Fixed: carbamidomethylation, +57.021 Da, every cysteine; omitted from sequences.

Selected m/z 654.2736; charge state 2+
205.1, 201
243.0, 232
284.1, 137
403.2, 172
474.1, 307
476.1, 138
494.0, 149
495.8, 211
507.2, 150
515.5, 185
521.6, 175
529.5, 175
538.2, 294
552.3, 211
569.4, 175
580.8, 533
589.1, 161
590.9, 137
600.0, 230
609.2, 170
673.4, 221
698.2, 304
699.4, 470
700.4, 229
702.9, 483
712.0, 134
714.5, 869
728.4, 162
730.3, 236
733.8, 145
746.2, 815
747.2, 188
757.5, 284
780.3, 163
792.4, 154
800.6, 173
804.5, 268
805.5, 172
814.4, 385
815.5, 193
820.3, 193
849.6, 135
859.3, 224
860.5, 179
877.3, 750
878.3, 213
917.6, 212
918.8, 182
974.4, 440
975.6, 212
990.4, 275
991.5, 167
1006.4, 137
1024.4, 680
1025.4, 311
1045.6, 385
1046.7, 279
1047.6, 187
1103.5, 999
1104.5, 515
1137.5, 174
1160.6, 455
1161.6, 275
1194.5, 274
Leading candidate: LGLFMHDCEGE
Estimated probability: 99%
Competing matches: none in contention
Modified residues: only the fixed ones; Mass error: +0.3 ppm; Matched intensity: 52%; Backbone bonds with an ion: 10 of 10; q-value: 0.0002; Source protein: H/ACA ribonucleoprotein complex subunit gar1 (gar1, Q06975); Protein positions: 33-43; Protein's organism: Schizosaccharomyces pombe
Peak labels: y2 (205.1) | b3 (284.1) | a4 (403.2) | y9++ (569.4) | b10++ (580.8) | y5 (609.2) | b6 (699.4) | b6 13C (700.4) | y6 (746.2) | y6 13C (747.2) | b7 (814.4) | b7 13C (815.5) | y7-H2O (859.3) | y7 (877.3) | y7 13C (878.3) | b8 (974.4) | b8 13C (975.6) | y8-H2O (1006.4) | y8 (1024.4) | y8 13C (1025.4) | b9 (1103.5) | b9 13C (1104.5) | y9 (1137.5) | b10 (1160.6) | b10 13C (1161.6) | y10 (1194.5)

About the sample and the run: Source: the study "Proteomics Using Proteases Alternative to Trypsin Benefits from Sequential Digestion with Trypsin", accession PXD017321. The sample originates from Schizosaccharomyces pombe OY26. Sample details: strain: oy26; material: whole cell lysate; extract: in-gel digest with GluC. Proteolysis: Glu-C. Spectra from LTQ Orbitrap Elite, fragmentation method CID. Fragment m/z values are accurate only to about 0.5.